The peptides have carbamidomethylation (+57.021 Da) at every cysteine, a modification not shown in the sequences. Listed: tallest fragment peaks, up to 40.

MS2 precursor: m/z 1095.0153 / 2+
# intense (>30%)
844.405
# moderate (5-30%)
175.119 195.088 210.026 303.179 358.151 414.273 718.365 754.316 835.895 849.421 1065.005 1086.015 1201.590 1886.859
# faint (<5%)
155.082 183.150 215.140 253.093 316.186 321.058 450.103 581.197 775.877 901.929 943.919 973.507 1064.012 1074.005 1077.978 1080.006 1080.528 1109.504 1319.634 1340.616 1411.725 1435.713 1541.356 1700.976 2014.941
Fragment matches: 844.405: y14++, 1086.015: p-H2O++, 718.365: y12++, 303.179: y2, 1886.859: b16, 175.119: y1, 849.421: y7, 754.316: b6, 835.895: y14-NH3++, 775.877: y13++, 901.929: y15++, 1340.616: b11, 1319.634: y11-NH3, 1080.528: b9, 1435.713: y12, 943.919: b16++, 1109.504: y9, 2014.941: b17, 253.093: int DH
Candidate: SWLDHDVARMEAAFQEQR, highly likely, 90%
PTMs: none; Calculated mass: 2188.0120 Da; Precursor mass error: +1.9 ppm; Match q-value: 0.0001; Precursor neutral mass: 2188.016 Da; Order taken from the database: S1-L3, V7-R9, M10-E11, A12-E16

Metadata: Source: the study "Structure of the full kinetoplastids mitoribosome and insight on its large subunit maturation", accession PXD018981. The study covers Leishmania tarentolae and Trypanosoma cruzi cruzi. Digestion: trypsin. MS/MS acquired on Q Exactive.